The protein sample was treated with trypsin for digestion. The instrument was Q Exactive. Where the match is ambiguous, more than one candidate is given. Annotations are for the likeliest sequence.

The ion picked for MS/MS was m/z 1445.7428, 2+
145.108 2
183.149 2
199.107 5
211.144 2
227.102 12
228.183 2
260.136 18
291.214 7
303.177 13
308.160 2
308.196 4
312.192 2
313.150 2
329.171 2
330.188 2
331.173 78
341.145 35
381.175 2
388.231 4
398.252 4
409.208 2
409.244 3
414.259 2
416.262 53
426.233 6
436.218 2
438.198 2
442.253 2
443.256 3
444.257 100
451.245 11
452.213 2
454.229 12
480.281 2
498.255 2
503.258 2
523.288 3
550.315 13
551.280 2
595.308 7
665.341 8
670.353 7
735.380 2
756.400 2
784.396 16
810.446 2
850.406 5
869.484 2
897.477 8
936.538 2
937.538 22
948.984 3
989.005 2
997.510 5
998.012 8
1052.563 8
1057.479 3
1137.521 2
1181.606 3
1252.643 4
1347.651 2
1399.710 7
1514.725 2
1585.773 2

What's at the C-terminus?
Lysine, symbol K.

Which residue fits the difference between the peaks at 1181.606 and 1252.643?
The gap equals 71.037 and corresponds to alanine (A), which has a residue mass of 71.037.

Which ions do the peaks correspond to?
m/z 291.214: y(1)
m/z 451.245: y(2)
m/z 550.315: y(3)
m/z 665.341: y(4)
m/z 937.538: y(5)
m/z 1052.563: y(6)
m/z 1181.606: y(7)
m/z 1252.643: y(8)
m/z 1399.710: y(9)
m/z 1514.725: y(10)
m/z 1585.773: y(11)
m/z 948.984: y(14)++
m/z 997.510: y(15)++
m/z 260.136: b(1)
m/z 331.173: b(2)
m/z 444.257: b(3)
m/z 670.353: b(5)
m/z 784.396: b(6)
m/z 897.477: b(7)
m/z 989.005: y(15)-NH3++
m/z 303.177: a(2)
m/z 416.262: a(3)
m/z 756.400: a(6)
m/z 869.484: a(7)
m/z 183.149: internal-IP-CO
m/z 199.107: internal-PE-CO
m/z 211.144: internal-IP
m/z 227.102: internal-PE
m/z 308.196: internal-LPP
m/z 312.192: internal-PLT
m/z 341.145: internal-PEN
m/z 388.231: internal-DK(itraq4)
m/z 409.244: internal-PPLT
m/z 454.229: internal-IPEN
m/z 480.281: internal-PPLTA
m/z 498.255: internal-PLTAD
m/z 503.258: internal-DK(itraq4)D
m/z 551.280: internal-PENLP
m/z 595.308: internal-PPLTAD
m/z 145.108: whole tag
m/z 998.012: y(15)++ isotope

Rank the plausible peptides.
1) (itraq4)-DAIPENLPPLTADFAEDK(itraq4)DVC(cam)K(itraq4) (confidence 0.99)

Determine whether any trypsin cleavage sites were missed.
Missed after K18; count 1.